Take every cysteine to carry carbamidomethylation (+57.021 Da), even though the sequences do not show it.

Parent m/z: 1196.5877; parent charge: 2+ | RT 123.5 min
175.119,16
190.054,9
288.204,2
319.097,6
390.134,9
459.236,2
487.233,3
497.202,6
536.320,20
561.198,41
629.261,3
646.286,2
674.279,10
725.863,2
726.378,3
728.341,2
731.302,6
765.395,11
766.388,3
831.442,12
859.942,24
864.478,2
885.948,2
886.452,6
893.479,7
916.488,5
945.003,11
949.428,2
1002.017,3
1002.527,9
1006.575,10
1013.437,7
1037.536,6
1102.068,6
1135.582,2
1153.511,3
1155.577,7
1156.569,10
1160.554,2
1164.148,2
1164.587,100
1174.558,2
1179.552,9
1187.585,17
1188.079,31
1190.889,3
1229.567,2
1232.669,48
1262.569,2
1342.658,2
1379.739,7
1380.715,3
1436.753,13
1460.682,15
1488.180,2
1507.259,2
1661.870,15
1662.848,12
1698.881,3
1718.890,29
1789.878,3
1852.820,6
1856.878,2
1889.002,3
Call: [Acetyl]-M[Oxidation]EANGLGPQGFPELKNDTFLR
Posterior probability: 99%
Mods: acetylation on the N-terminus and oxidation on M1
Error: +3.3 ppm
From protein: Uroporphyrinogen decarboxylase (UROD, P06132)
Organism: Homo sapiens
Observed mass: 2391.161 Da
Assignments: 175.119 -> y1 | 288.204 -> y2 | 536.320 -> y4 | 765.395 -> y6 | 893.479 -> y7 | 1006.575 -> y8 | 1232.669 -> y10 | 1379.739 -> y11 | 1436.753 -> y12 | 1661.870 -> y14 | 831.442 -> y14++ | 1718.890 -> y15 | 859.942 -> y15++ | 916.488 -> y16++ | 1889.002 -> y17 | 945.003 -> y17++ | 1002.017 -> y18++ | 1037.536 -> y19++ | 1102.068 -> y20++ | 190.054 -> b1 | 319.097 -> b2 | 390.134 -> b3 | 561.198 -> b5 | 674.279 -> b6 | 731.302 -> b7 | 1013.437 -> b10 | 1856.878 -> b17 | 497.202 -> b5-CH4SO | 646.286 -> a6 | 1164.587 -> precursor-CH4SO++ | 1187.585 -> precursor-H2O++ | 1188.079 -> precursor-NH3++

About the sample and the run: Sample organism: Homo sapiens. Sample details: material: glioblastoma cell line cells. Dissociation method: HCD.